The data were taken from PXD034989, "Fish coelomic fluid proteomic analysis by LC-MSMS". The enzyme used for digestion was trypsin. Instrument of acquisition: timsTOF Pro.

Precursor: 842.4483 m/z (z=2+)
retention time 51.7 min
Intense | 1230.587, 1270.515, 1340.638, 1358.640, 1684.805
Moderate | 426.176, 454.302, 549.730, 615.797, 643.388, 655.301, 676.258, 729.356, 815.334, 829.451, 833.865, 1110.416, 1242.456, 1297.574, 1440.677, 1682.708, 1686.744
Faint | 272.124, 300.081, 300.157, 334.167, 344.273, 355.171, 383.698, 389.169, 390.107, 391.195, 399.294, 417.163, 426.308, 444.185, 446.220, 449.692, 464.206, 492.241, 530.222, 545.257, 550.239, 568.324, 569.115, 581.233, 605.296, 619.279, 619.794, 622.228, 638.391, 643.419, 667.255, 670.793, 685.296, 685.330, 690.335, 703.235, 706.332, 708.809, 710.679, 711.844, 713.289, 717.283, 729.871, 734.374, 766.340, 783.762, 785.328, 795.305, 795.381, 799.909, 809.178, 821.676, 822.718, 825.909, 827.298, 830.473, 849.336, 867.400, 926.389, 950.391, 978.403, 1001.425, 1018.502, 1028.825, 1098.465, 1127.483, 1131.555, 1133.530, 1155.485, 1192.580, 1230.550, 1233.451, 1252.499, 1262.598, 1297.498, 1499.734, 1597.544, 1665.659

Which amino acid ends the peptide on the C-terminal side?
Residue: arginine (R).

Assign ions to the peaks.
{"y5": 643.388, "y7": 829.451, "y10": 1133.530, "y11": 1230.587, "y11++": 615.797, "y12": 1358.640, "y13++": 729.356, "b4": 454.302, "b6": 638.391, "y12-H2O": 1340.638, "y13-NH3": 1440.677, "a4": 426.308}

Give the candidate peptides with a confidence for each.
LIVQPSGC(cam)GEQNIIR (99%)

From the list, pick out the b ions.
b4 and b6.

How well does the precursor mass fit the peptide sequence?
Expected m/z 842.4460; deviation +2.8 ppm.

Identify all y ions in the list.
y5, y7, y10, y11, y12 and y13.

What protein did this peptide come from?
Uncharacterized protein (A0A8C1RU55, Cyprinus carpio), residues 988 to 1002; it is shared, with other genes numbering 15.